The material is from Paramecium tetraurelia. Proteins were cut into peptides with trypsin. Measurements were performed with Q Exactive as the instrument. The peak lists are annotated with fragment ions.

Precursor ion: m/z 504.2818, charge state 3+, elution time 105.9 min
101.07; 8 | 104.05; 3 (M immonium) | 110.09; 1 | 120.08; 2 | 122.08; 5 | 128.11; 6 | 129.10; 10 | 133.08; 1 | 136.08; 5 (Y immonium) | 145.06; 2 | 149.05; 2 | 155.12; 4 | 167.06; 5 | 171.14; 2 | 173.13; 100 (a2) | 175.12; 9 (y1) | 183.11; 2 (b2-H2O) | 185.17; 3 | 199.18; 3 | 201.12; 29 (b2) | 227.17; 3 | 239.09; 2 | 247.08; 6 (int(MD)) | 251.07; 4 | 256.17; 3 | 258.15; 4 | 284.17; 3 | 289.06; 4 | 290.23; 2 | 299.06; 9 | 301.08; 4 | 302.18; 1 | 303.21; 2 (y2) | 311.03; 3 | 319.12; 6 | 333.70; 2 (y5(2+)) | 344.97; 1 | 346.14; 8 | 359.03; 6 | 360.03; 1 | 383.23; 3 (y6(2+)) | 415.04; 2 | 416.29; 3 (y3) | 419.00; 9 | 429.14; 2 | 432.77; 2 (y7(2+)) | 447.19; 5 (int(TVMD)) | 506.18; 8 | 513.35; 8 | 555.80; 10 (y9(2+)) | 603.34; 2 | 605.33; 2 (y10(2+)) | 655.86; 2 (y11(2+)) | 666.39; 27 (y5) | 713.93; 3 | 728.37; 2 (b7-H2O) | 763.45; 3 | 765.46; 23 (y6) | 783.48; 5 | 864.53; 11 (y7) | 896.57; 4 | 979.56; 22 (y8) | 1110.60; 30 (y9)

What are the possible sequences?
TVTVMDVVYSLKR (confident)

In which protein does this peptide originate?
Histone H4 (GSPATT00001397001, A0BIZ4), residues 80 to 92.

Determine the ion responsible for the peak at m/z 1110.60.
For m/z 1110.60, the assignment is y9: the last 9 residues (MDVVYSLKR), charge 1+.

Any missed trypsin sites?
1: after K12.